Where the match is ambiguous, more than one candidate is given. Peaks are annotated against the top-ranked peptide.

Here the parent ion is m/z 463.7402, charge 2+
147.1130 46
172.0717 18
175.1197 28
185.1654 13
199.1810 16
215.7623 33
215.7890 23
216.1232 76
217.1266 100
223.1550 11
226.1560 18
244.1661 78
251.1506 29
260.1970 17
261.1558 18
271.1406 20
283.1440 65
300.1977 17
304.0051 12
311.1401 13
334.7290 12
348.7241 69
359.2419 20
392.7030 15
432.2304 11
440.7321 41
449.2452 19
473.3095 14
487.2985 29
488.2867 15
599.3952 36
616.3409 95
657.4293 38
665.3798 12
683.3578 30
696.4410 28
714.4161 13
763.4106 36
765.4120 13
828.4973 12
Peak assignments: {"y1": 175.1197, "y3": 359.2419, "y4": 487.2985, "y5": 616.3409, "y6": 763.4106, "b2": 311.1401, "a2": 283.1440}
Proposed peptide: YFEQALR
How sure: 99%
PTMs: none
Calculated monoisotopic mass: 925.4658 Da
Mass error: +0.1 ppm
Explained intensity: 24%
Cleavages seen: 5 of 6
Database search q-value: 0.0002
Species: Bos taurus
Observed mass: 925.466 Da
Stretches of unproven order: A5-L6

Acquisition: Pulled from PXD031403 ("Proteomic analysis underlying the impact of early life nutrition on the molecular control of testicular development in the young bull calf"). Sample source (organism): Bos taurus. Sample details: material: testes parenchyma. Digestion was done with trypsin. The mass spectrometer used was Q Exactive, with HCD as the fragmentation method.